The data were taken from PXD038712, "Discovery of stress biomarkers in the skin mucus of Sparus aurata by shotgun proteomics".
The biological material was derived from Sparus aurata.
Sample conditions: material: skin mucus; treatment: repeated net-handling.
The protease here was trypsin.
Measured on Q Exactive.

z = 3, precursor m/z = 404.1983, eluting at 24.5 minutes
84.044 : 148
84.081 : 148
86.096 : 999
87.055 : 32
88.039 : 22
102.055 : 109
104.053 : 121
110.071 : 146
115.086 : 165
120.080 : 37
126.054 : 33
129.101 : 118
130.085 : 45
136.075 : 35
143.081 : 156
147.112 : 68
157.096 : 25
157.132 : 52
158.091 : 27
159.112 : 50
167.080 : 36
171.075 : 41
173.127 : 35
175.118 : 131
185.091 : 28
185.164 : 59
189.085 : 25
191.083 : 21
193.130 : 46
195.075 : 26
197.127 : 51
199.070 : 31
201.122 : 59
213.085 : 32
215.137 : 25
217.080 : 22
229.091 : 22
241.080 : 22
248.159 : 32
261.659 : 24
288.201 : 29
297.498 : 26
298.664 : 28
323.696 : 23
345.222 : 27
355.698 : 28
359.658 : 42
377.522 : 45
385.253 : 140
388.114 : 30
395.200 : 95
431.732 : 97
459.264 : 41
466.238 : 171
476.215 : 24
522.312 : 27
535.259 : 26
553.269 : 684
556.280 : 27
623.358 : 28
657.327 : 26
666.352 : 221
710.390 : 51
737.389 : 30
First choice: QLEDEHNGLR
Match probability: 99%
Modified residues: none | Elemental formula: C49H79N17O19 | Monoisotopic mass: 1209.5738 Da | Precursor mass error: -0.6 ppm | Intensity explained: 33% | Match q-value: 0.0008 | Protein: Myosin-9 (MYH9, A0A671YF00) | Organism: Sparus aurata
Fragment assignments: y1 175.12, y2 288.20, y3 345.22, y4 459.26, y5++ 298.66, y1-NH3 158.09, y8-H2O++ 476.22, Imm-E-H2O 84.04, Imm-L/I 86.10, Imm-N 87.06, Imm-D 88.04, Imm-E 102.06, Imm-H 110.07
Probably mixed in: AAISAGYR/2 at m/z 404.72, with b2 143.08, y3 395.20, y4 466.24, y5 553.27, y6 666.35, y7 737.39